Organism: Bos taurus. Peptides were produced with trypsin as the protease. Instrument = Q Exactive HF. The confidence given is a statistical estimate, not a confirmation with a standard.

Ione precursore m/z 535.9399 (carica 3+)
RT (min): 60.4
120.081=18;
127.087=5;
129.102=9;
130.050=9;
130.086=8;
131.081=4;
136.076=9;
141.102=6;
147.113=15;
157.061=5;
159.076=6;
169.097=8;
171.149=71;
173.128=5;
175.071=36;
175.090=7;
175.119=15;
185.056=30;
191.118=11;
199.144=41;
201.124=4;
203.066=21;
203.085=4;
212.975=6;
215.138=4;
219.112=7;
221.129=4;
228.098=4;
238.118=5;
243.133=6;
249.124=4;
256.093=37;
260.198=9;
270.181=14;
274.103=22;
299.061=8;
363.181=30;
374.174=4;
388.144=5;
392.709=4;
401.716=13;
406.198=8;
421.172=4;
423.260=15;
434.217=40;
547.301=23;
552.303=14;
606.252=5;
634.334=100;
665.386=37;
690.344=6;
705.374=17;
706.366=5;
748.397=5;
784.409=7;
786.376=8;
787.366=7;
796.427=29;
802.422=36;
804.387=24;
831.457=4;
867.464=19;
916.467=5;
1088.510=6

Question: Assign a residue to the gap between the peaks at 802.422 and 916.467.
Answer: It works out to 114.045, which fits asparagine (N) (residue mass 114.043).

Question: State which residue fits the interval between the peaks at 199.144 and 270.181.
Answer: The gap comes to 71.037. The residue that fits is alanine (A), residue mass 71.037.

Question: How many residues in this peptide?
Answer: Length: 16 residues.

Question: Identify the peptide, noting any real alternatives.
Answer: {"VVAFTGDNPASLAGMR": "99%"}

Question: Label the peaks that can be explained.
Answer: 634.334: y6, 171.149: a2, 199.144: b2, 434.217: y4, 802.422: y8, 363.181: y3, 804.387: b8, 547.301: y5, 120.081: immonium F, 705.374: y7, 175.119: y1, 270.181: b3, 401.716: y8²⁺, 191.118: internal AF-CO, 786.376: b8-H2O, 169.097: internal PA, 219.112: internal AF, 787.366: b8-NH3, 784.409: y8-H2O, 690.344: b7, 159.076: internal TG, 1088.510: y11, 141.102: internal PA-CO, 388.144: internal TGDN, 916.467: y9, 173.128: internal SL-CO, 221.129: internal FT-CO, 392.709: y8-H2O²⁺, 131.081: internal TG-CO, 421.172: internal FTGD, 201.124: internal SL, 249.124: internal FT
Apparently also in the isolation window: DSAMLEYLK (2+), giving 147.113: y1, 203.066: b2, 260.198: y2, 274.103: b3, 423.260: y3, 552.303: y4, 665.386: y5, 796.427: y6, 867.464: y7